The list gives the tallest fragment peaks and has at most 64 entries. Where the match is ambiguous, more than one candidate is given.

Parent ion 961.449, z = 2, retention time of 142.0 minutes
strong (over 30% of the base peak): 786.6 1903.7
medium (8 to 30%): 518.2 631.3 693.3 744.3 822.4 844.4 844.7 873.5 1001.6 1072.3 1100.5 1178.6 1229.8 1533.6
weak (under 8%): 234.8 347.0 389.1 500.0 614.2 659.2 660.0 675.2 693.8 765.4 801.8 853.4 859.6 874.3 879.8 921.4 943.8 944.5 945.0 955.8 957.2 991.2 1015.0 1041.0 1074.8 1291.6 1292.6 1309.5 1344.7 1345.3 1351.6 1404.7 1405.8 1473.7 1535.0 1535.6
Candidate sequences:
1) YADVEDEVKELIENGAK, firm
Modified residues: none; Chemical formula: C83H132N20O32; Explained intensity: 52%; Bond coverage: 12 of 16; Protein: FchA: methenyltetrahydrofolate cyclohydrolase (fchA, K0N5L4); Position in protein: 52-68; Protein's organism: Desulfobacula toluolica; Neutral mass: 1920.883 Da; Residues whose order the peaks leave open: Y1-A2, N14-K17
Peak assignments: 389.1: y4 | 518.2: y5 | 631.3: y6 | 744.3: y7 | 873.5: y8 | 1001.6: y9 | 1100.5: y10 | 1229.8: y11 | 1344.7: y12 | 1473.7: y13 | 786.6: y14²⁺ | 844.7: y15²⁺ | 693.3: b6 | 822.4: b7 | 921.4: b8 | 1178.6: b10 | 1291.6: b11 | 1404.7: b12 | 1533.6: b13 | 614.2: y6-NH3 | 675.2: b6-H2O | 1405.8: b12+i

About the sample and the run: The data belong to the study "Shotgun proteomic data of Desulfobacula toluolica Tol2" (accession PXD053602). Species: Desulfobacula toluolica Tol2. Sample details: strain: Tol2; material: cells. Digest: trypsin. Which instrument? Bruker Daltonics amaZon series. Fragment masses are of low resolution, good to about 0.5 m/z.